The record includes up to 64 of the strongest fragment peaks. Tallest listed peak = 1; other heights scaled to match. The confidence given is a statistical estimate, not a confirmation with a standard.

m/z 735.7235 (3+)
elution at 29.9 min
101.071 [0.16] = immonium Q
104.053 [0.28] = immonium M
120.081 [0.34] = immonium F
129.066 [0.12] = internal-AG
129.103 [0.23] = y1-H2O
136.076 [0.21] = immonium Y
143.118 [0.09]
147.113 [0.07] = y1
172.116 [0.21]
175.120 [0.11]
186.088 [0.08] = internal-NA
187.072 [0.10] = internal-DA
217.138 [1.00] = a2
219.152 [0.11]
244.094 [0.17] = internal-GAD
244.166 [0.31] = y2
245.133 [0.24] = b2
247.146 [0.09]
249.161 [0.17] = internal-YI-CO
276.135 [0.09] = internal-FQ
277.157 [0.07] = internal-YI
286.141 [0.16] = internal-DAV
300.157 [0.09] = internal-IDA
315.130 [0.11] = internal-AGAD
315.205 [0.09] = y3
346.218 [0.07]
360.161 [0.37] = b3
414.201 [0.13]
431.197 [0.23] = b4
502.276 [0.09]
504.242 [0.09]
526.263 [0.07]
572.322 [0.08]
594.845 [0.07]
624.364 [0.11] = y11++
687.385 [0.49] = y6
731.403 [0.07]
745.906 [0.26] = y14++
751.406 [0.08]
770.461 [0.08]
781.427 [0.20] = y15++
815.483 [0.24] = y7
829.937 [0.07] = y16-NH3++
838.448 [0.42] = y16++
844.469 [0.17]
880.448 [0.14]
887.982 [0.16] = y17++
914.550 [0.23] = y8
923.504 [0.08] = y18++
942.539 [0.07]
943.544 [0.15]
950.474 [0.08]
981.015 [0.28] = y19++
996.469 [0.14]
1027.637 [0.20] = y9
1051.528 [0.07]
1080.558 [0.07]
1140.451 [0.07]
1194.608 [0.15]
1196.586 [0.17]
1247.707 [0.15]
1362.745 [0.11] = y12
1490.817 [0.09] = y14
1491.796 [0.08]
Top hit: MIDAVNAGADGYIVKPFQAPK
Chance of being right: 99%
Not ruled out: none found
Modifications: none
Precursor mass error: +8.5 ppm
Share of listed intensity explained: 72%
Protein match: Chemotaxis protein CheY (cheY, Q6LYQ5)
Order taken from the database: M1-I2, G8-A9, G11-Y12, P16-Q18

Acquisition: The study's record names Nitratidesulfovibrio vulgaris str. Hildenborough and Methanococcus maripaludis S2. The sample: material: whole cells; medium: CCMA medium, anaerobic, 37 °C; time: stationary phase. Proteolytic enzyme: trypsin. Acquisition details: instrument Orbitrap Exploris 480, fragmentation HCD.